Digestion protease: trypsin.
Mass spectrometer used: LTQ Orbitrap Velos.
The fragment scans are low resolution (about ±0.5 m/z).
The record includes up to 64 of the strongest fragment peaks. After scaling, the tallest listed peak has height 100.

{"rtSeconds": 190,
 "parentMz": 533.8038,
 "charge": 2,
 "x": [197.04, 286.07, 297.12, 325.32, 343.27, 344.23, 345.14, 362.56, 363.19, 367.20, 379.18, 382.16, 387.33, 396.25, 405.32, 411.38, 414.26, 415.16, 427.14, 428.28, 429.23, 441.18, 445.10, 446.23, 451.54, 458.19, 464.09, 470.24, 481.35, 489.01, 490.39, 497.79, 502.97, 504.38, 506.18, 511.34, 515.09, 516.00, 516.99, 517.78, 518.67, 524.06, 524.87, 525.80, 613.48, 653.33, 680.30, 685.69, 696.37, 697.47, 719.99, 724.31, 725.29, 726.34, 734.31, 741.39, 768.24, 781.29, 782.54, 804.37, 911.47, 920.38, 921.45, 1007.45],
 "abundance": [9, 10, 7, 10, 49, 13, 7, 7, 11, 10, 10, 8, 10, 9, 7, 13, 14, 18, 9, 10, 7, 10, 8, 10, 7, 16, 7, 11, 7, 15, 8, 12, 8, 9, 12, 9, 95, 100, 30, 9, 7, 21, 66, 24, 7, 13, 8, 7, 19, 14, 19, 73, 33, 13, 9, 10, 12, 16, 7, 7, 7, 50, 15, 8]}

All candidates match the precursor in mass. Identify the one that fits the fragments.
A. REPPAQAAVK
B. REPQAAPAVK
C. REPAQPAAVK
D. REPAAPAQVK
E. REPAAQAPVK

E
How many b and y ions match? 5 for A, 7 for B, 5 for C, 7 for D and 11 for E.

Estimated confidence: 99%
Fragment matches: {"286.07": "b(2)+", "343.27": "y(3)+", "396.25": "y(4)-H2O+", "414.26": "y(4)+", "524.87": "precursor-H2O++", "613.48": "y(6)+", "653.33": "b(6)+", "724.31": "b(7)+", "725.29": "b(7)+ 13C", "781.29": "y(8)+", "804.37": "b(8)-NH3+", "920.38": "b(9)+", "921.45": "b(9)+ 13C"}